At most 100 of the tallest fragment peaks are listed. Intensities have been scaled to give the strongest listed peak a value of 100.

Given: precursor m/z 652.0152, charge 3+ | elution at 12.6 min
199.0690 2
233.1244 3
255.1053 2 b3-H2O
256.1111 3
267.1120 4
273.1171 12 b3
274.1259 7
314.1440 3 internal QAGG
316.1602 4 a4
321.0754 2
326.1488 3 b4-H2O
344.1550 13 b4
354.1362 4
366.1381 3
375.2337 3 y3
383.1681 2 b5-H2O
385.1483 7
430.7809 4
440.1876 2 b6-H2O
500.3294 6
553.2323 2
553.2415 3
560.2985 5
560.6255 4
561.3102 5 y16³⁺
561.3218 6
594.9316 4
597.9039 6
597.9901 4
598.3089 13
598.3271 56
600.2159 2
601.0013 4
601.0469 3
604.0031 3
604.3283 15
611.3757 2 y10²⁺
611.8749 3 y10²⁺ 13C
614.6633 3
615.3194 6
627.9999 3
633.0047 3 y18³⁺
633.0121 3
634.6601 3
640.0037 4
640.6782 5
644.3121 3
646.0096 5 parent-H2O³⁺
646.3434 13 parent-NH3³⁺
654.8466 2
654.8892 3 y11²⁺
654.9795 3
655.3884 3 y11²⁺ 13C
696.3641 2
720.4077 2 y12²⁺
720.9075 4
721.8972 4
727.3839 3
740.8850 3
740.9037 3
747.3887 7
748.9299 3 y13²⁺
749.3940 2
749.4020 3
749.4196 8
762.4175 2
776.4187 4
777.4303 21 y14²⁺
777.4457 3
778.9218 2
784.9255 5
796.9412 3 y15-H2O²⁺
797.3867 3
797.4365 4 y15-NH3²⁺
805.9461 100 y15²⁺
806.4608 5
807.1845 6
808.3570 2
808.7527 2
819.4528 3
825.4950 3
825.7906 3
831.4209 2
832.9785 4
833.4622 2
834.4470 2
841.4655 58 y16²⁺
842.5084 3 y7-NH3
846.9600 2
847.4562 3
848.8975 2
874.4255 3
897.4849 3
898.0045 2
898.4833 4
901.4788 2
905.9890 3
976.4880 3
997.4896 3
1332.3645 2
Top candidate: GSQAGGGMSSFKTRVKSRI (90%)
Modified residues: none; Calculated mass: 1953.0214 Da; Mass error: +1.2 ppm; Protein match: Seminal vesicle secretory protein 5 (Svs5, P30933); Residues: 102-120; Taxon: Mus musculus; Order not fixed by the main ion series: S2-Q3, S10-K16, S17-I19

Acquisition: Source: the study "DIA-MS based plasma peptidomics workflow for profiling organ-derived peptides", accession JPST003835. Sample origin: Mus musculus. Experimental condition: material: muscle; extract: endogenous peptide extract. Measurement was carried out with no protease digestion. The instrument in this experiment was timsTOF HT.